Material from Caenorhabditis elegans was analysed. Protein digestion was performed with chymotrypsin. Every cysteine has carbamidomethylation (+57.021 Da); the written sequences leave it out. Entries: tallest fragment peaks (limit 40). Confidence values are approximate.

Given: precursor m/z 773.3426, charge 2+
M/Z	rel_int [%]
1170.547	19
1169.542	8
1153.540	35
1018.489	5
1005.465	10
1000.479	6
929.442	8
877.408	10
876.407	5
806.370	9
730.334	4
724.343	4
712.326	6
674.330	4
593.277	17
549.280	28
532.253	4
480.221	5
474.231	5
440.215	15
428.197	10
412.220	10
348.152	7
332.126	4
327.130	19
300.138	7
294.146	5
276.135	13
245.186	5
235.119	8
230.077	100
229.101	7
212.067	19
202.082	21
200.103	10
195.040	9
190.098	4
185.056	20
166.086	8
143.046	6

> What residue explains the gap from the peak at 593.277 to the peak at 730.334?
The spacing comes out at 137.057. That corresponds to histidine (H), residue mass 137.059.

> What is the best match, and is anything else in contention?
  DNFPDNLHPMAQF [0.99]

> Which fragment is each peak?
  230.08 b2
  202.08 a2
  212.07 b2-H2O
  327.13 int(PDN)
  593.28 y5
  440.22 int(PDNL)
  276.14 y2-H2O
  428.20 int(PMAQ)
  166.09 y1
  1169.54 y10
  300.14 int(PMA)
  348.15 y3-NH3
  294.15 y2
  480.22 int(DNLH)
  674.33 int(PDNLHP)
  730.33 y6

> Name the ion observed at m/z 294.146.
You are looking at y2 at m/z 294.146, which corresponds to the last 2 residues (QF), charge 1+.